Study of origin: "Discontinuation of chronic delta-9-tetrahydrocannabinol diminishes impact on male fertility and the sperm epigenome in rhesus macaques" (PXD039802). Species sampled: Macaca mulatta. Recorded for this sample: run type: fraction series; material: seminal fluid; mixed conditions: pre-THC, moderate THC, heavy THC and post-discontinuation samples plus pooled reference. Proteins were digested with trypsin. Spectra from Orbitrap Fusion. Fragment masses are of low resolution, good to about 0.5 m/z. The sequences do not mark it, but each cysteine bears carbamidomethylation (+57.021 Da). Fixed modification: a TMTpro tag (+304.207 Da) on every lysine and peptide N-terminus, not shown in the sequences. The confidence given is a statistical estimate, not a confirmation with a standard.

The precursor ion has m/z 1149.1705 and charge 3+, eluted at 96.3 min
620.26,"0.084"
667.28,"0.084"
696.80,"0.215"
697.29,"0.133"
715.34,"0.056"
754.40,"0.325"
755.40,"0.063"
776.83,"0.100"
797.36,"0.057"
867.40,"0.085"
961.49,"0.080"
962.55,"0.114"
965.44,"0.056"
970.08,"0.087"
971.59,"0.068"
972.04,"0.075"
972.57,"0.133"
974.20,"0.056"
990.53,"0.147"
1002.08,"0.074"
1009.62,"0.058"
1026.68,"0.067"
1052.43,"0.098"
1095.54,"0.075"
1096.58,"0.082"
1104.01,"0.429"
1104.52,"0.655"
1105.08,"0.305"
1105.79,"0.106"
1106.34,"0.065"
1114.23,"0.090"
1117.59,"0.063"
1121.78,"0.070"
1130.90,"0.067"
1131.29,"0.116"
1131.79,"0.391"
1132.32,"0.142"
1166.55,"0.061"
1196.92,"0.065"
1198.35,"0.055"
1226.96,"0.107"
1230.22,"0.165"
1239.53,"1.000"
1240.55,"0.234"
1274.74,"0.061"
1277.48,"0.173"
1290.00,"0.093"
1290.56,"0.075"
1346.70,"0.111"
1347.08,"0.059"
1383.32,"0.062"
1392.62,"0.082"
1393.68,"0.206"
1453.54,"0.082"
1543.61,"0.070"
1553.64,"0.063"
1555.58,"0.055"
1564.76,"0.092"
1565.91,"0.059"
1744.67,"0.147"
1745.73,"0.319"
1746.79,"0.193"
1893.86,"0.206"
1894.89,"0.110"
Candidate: DDFDNDNVPDIDDVCPENNAISETDFR
ID confidence: probable
Molecular formula: C137[13C]7H214N36[15N]2O58S | Matched intensity: 48% | Cleavages seen: 11 of 26 | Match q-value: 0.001 | Precursor neutral mass: 3444.490 Da
Fragment annotation:
667.28 y5
754.40 y6
867.40 y7
1052.43 y9
1166.55 y10
1392.62 y12
696.80 y12^2
776.83 y13^2
1104.01 y19^2
797.36 b4
1026.68 b6
1239.53 b8
620.26 b8^2
1564.76 b11
1893.86 b14
1290.00 b20^2
1346.70 b21^2
1277.48 y11-H2O
1131.79 b17-H2O^2
1553.64 b25-H2O^2
755.40 y6 iso1
1240.55 b8 iso1
1565.91 b11 iso1
1894.89 b14 iso1